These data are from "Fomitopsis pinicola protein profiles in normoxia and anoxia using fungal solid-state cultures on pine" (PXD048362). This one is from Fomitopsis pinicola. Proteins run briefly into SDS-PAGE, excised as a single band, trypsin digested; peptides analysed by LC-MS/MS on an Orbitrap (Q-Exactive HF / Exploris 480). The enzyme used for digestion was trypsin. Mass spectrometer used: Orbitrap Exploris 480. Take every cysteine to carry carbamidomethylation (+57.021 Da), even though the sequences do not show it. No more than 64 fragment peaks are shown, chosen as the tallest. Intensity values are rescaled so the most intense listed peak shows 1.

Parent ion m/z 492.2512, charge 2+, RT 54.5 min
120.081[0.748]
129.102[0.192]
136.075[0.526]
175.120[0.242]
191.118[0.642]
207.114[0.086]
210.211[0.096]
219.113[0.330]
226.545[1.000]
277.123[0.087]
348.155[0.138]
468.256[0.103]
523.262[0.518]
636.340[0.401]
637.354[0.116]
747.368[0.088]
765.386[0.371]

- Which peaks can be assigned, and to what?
  175.12 = y1 +R, 523.26 = y5, 636.34 = y6 +I, 765.39 = y7 +E, 219.11 = b2 +AF, 348.16 = b3 +E, 747.37 = y7-H2O, 191.12 = a2, 120.08 = Imm-F

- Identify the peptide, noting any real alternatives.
  AFEIGSGFR
Confidence: very strong

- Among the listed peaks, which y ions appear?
  y1, y5, y6 and y7.

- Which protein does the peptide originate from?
  Chorismate synthase (DAEQUDRAFT_310144, A0A165PYR4, Daedalea quercina), residues 270 to 278 (shared; other genes: 1).

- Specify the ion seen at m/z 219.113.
  m/z 219.113 corresponds to b2, i.e. the first 2 residues (AF), charge 1+.